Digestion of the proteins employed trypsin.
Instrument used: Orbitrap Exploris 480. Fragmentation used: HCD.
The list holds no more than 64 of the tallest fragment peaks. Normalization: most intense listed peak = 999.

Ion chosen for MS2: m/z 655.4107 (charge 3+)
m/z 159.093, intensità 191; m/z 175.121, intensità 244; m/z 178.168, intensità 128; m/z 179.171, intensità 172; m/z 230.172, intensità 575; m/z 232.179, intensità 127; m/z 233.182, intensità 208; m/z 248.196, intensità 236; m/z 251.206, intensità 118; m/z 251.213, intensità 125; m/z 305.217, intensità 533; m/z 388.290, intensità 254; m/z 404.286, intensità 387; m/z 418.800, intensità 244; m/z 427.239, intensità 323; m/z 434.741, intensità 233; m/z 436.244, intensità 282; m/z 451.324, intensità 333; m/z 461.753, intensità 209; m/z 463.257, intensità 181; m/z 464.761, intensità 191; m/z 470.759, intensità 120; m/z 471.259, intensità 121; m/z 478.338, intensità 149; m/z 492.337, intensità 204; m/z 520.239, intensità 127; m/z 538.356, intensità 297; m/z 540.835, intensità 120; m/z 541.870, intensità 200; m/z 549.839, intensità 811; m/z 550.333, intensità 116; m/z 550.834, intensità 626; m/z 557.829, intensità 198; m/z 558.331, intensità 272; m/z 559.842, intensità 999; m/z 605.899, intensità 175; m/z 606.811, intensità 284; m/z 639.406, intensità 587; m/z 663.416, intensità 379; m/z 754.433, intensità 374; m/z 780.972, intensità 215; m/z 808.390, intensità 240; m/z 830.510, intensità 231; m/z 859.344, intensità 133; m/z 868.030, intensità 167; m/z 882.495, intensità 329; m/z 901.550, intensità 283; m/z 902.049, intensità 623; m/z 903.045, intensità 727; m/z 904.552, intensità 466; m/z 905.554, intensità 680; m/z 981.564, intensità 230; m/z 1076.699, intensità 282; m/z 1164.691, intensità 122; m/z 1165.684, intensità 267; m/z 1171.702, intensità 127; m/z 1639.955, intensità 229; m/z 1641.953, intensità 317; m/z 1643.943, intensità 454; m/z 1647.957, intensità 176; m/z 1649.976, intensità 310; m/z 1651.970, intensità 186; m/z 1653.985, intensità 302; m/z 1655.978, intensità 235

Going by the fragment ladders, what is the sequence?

The 3+ precursor at m/z 655.4107 corresponds to a neutral mass of 1963.210 Da.

Take water plus a proton (19.018) as the start and read the y series from the C-terminus:
y1 451.324: +432.306 = K(+304.21)
y2 538.356: +87.032 = S
y3 639.406: +101.050 = T
y4 754.433: +115.027 = D
y5 882.495: +128.062 = Q
y6 981.564: +99.069 = V
From the end of the y ladder to the whole peptide (MH+): 982.65 = a gap of unknown composition

Reading, N- to C-terminus: <gap 982.65>VQDTSK[TMTpro] (unresolved stretches are given as masses).

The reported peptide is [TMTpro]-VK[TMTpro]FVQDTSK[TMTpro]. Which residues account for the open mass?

[TMTpro]-VK[TMTpro]F accounts for the 982.65 gap (calc. 982.646).
Its calculated mass is 1963.192 Da, and the precursor gives 1963.210.

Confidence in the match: 99%
Ion assignments:
- y1, 451.32
- y2, 538.36
- y3, 639.41
- y4, 754.43
- y5, 882.50
- y6, 981.56
- y8^2+, 780.97
- b1, 404.29
- b2^2+, 418.80
- b3^2+, 492.34
- b4^2+, 541.87
- b5^2+, 605.90
- b6^2+, 663.42
- tag ion, 305.22